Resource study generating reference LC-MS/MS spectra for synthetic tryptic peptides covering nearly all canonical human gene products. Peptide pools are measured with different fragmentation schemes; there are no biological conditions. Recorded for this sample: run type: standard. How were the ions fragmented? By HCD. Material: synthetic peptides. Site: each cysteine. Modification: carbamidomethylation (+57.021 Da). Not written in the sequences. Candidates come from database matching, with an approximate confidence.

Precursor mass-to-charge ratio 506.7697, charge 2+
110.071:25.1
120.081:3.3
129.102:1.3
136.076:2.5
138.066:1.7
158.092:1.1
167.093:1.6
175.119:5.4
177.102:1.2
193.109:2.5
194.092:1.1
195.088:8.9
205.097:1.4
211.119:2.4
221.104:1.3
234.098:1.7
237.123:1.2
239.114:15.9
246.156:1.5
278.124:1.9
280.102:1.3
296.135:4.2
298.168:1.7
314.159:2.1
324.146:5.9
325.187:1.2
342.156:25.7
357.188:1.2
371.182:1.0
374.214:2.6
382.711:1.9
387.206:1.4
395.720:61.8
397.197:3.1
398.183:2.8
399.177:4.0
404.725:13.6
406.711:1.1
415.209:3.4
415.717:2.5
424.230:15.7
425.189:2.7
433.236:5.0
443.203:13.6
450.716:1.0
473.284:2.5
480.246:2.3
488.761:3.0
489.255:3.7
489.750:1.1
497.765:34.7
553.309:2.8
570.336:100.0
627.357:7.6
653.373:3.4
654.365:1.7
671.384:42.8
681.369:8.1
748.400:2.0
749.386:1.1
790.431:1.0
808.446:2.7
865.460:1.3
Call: FGHTPVQAR
Reliability: 99%
Also possible: -
Modifications: none | Calculated monoisotopic mass: 1011.5250 Da | Precursor mass error: -0.2 ppm | Matched intensity: 87% | Cleavages seen: 8 of 8 | Measured neutral mass: 1011.525 Da
Ions assigned: immonium H at 110.071, immonium F at 120.081, y1-NH3 at 158.092, int. GH-CO at 167.093, y1 at 175.119, a2 at 177.102, int. GH at 195.088, b2 at 205.097, int. HT-CO at 211.119, int. HT-H2O at 221.104, int. HT at 239.114, y2 at 246.156, int. GHT-H2O at 278.124, int. GHT at 296.135, a3 at 314.159, b3-H2O at 324.146, int. PVQ at 325.187, b3 at 342.156, y3-NH3 at 357.188, y3 at 374.214, y7-H2O++ at 395.720, y7++ at 404.725, a4 at 415.209, y8-H2O++ at 424.230, b4-H2O at 425.189, y8++ at 433.236, b4 at 443.203, y4 at 473.284, parent-H2O++ at 497.765, y5-NH3 at 553.309, y5 at 570.336, y6-H2O at 653.373, y6 at 671.384, y7-H2O at 790.431, y7 at 808.446, y8 at 865.460